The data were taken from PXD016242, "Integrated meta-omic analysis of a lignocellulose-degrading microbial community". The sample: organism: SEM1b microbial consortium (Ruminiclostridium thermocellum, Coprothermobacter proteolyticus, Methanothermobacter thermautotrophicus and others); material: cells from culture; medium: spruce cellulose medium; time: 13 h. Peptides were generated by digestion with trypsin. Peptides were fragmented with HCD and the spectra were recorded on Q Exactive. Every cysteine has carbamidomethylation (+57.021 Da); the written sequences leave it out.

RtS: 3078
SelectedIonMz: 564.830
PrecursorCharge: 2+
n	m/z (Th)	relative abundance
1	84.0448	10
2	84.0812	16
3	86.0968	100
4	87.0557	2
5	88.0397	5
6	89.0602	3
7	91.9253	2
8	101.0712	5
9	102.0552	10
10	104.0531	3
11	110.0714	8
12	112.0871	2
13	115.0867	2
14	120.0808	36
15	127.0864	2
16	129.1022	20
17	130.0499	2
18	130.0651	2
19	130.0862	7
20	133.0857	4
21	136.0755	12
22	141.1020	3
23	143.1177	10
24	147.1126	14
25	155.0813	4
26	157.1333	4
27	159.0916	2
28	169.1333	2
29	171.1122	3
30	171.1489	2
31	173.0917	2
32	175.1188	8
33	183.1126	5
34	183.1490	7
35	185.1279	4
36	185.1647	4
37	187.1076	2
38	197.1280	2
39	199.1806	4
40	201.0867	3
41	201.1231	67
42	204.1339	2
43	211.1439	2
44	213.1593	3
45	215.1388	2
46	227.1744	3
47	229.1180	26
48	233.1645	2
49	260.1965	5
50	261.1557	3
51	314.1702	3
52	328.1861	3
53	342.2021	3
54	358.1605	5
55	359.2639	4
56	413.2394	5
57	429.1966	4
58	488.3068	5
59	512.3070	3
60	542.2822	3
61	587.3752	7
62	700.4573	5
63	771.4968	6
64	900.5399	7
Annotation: y1 +K at 147.1126, y2 +L at 260.1965, y3 +V at 359.2639, y4 +E at 488.3068, y5 +V at 587.3752, y6 +I at 700.4573, y7 +A at 771.4968, y8 +E at 900.5399, b2 +DL at 229.1180, b3 +E at 358.1605, b4 +A at 429.1966, b5 +I at 542.2822, y1-H2O at 129.1022, y1-NH3 at 130.0862, a1 at 88.0397, a2 at 201.1231, AI-CO internal at 157.1333, EA-CO internal at 173.0917, AI internal at 185.1279, IV-CO internal at 185.1647, EA internal at 201.0867, IV internal at 213.1593, LEA internal at 314.1702, VEV internal at 328.1861, IVE internal at 342.2021, EAIV internal at 413.2394, imm E-H2O at 84.0448, imm K-NH3 at 84.0812, imm L/I at 86.0968, imm E at 102.0552
Candidate peptides:
1. DLEAIVEVLK (prob. 0.99)
Mods: none | Theoretical neutral mass: 1127.6438 Da | Matched intensity: 70% | Bond coverage: 8 of 9 | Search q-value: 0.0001 | Protein's organism: Acetivibrio thermocellus